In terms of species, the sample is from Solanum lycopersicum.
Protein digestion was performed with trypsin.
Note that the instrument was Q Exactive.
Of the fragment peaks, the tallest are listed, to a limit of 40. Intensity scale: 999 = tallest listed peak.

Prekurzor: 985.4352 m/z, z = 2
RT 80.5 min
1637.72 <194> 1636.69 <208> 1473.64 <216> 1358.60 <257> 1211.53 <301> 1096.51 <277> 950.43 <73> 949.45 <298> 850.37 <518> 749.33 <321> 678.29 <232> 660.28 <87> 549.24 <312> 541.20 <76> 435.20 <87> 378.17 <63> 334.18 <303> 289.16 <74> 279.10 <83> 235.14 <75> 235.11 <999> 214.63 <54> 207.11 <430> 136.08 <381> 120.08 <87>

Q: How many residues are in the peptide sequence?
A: Its length is 16 residues.

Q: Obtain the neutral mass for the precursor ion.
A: 1968.856 Da, i.e. (m/z − 1.00728) × 2.

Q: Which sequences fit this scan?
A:
  YAVYDFDFVTAENC(+57.02)QK [almost certain]

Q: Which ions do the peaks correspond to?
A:
* 235.11 = b2
* 850.37 = y7
* 207.11 = a2
* 136.08 = imm Y
* 749.33 = y6
* 549.24 = y4
* 334.18 = b3
* 1211.53 = y10
* 949.45 = y8
* 1096.51 = y9
* 1358.60 = y11
* 678.29 = y5
* 1473.64 = y12
* 1636.69 = y13
* 120.08 = imm F
* 435.20 = y3
* 660.28 = y5-18
* 279.10 = internal YD
* 541.20 = internal YDFD

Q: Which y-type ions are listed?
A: y3, y4, y5, y6, y7, y8, y9, y10, y11, y12 and y13.

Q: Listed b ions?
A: b2 and b3.